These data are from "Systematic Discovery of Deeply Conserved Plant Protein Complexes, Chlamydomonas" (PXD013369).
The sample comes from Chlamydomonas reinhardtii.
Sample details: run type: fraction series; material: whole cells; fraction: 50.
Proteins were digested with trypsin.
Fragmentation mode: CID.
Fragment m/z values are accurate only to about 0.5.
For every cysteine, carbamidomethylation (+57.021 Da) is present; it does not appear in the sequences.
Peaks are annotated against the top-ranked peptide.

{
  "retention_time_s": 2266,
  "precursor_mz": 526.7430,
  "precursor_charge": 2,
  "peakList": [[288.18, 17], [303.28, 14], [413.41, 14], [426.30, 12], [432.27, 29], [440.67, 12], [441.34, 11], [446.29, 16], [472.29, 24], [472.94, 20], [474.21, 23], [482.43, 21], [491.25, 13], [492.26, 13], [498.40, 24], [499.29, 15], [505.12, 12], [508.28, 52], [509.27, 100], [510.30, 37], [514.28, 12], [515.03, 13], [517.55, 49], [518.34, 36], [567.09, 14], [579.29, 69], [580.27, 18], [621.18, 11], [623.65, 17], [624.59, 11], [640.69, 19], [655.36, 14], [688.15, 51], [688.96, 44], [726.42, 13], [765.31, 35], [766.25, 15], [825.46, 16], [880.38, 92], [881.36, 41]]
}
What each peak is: y2 (303.28); y3 (432.27); y4 (579.29); y5 (765.31); y6 (880.38); y6^2 (440.67); b3 (288.18); b4 (474.21); b5 (621.18); precursor-H2O^2 (517.55); y4+i (580.27); y5+i (766.25); y6+i (881.36)
Leading candidate: TADWFEQR
Estimated confidence: confident
Intensity explained: 40%; Cleavages seen: 5 of 7; Protein: amino-acid N-acetyltransferase (CHLRE_02g144800v5, A8J0U5); Protein positions: 553-560; Measured neutral mass: 1051.471 Da; Residues whose order the peaks leave open: T1-A2, Q7-R8